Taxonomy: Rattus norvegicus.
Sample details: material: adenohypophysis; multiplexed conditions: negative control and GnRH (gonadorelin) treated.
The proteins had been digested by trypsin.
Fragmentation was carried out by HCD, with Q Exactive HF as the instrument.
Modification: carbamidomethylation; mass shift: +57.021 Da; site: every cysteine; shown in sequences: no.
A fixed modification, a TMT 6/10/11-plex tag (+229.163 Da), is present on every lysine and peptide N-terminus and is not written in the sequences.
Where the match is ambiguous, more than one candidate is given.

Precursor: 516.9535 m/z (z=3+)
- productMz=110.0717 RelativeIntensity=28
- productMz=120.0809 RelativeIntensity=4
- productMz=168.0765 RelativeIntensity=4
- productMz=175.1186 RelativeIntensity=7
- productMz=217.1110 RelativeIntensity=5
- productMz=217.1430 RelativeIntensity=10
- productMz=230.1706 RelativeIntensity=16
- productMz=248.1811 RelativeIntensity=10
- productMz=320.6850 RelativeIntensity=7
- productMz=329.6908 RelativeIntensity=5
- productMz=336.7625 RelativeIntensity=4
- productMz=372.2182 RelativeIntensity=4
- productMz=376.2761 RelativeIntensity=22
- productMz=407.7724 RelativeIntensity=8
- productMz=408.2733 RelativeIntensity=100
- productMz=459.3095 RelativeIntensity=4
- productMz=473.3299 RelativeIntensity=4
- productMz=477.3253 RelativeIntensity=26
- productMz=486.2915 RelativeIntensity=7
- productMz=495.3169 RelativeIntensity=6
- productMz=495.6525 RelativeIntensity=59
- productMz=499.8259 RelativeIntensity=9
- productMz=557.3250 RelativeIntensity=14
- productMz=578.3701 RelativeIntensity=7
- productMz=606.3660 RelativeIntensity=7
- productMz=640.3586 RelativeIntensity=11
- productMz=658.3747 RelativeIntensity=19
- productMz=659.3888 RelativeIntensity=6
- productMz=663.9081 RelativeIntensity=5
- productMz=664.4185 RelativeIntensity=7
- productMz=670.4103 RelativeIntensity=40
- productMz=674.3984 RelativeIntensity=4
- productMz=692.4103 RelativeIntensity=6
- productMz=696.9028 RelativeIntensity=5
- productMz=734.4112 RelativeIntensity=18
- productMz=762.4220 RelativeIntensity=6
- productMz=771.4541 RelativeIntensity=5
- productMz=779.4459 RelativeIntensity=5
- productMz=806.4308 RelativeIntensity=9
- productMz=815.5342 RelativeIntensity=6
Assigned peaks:
immonium H: 110.0717
immonium F: 120.0809
tag ion: 230.1706
y_4++: 372.2182
y_1+: 376.2761
y_2-H2O+: 459.3095
y_2+: 477.3253
y_3+: 606.3660
b_5+: 806.4308
Matches:
1. SQVFDHETK 0.99
PTMs: only the fixed ones
Calculated mass: 1547.8350 Da
Precursor mass error: +2.4 ppm
Intensity explained: 23%
Bonds covered: 4 of 8
Organism: Rattus norvegicus
Measured neutral mass: 1547.839 Da
Order taken from the database: S1-D5
Apparently also in the isolation window: GAQATLSNTTK (3+), giving b_3+ 486.2915, b_4+ 557.3250, y_3+ 578.3701, b_5+ 658.3747, b_6+ 771.4541, y_5+ 779.4459